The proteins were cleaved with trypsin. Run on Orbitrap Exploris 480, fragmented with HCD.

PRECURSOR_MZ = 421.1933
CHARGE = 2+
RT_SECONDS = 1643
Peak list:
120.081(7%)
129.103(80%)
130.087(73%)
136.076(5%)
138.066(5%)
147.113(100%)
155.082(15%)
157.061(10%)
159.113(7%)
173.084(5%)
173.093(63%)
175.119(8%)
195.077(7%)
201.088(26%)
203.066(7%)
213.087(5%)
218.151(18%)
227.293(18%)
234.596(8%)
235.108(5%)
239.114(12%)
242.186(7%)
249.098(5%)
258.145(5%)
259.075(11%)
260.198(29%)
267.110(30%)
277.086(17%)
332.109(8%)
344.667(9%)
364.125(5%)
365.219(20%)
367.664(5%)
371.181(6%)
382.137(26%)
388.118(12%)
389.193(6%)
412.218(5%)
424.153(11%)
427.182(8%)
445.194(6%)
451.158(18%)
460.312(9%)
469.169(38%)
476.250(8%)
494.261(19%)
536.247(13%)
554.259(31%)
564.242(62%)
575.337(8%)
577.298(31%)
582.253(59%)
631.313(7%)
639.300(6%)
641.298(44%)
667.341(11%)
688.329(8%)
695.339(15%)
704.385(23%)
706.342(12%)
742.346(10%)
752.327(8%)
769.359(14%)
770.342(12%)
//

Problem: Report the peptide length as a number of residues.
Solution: Length: 7 residues.

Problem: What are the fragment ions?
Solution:
* 147.113 = y1
* 218.151 = y2
* 365.219 = y3
* 494.261 = y4
* 641.298 = y5
* 770.342 = y6
* 201.088 = b2
* 129.103 = y1-H2O
* 130.087 = y1-NH3
* 476.250 = y4-H2O
* 577.298 = y5-CH4SO
* 706.342 = y6-CH4SO
* 752.327 = y6-H2O
* 173.093 = a2
* 389.193 = prec-CH4SO^2
* 424.153 = int M[Oxidation]EF
* 120.081 = immonium F

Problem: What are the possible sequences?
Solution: AEM[Oxidation]EFAK
Chance of being right: 99%